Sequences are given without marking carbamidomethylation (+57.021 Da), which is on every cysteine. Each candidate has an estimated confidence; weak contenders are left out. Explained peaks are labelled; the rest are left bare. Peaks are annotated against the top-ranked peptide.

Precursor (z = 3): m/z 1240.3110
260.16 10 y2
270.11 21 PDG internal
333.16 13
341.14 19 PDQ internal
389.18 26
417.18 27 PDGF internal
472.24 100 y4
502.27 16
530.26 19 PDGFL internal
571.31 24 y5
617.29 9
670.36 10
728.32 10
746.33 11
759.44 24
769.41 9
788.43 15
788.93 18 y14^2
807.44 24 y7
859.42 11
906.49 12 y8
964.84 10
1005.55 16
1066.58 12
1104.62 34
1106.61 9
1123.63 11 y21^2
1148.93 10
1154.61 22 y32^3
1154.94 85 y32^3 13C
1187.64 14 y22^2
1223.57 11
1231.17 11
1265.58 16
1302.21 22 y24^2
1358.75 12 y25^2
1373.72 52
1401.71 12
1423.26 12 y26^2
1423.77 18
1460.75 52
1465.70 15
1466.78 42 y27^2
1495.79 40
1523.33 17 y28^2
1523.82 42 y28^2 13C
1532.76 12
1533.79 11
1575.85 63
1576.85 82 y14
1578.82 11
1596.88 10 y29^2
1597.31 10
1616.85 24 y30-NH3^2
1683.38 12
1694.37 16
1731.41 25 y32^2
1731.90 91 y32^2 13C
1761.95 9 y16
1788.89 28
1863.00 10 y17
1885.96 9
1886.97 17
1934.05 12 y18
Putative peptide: ASVPDGFLSELTQQLAQATGKPPQ(+0.98)YIAVHVVPDQL - 95%
Modifications: deamidation on Q24; Molecular formula: C168H264N42O53; Calculated mass: 3717.9254 Da; Error: -3.8 ppm; Matched intensity: 55%; Protein match: Macrophage migration inhibitory factor (MIF, P14174); Position in protein: 13-47; Organism: Homo sapiens; Residues whose order the peaks leave open: A1-V3, P4-G6, T12-Q13, L15-Q17, G20-K21, P22-A27, H29-V30, P32-D33, Q34-L35

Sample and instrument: Sample: Homo sapiens. Sample details: strain: HCA2-hTert; material: primary fibroblasts; genotype: ATG7 knockout; treatment: heavy SILAC labeling (13C6 Arg, 13C6 Lys); time: 2 days of labeling; medium: SILAC MEM with 15% dialyzed FBS; setting: confluent quiescent culture. The fragmentation method was HCD.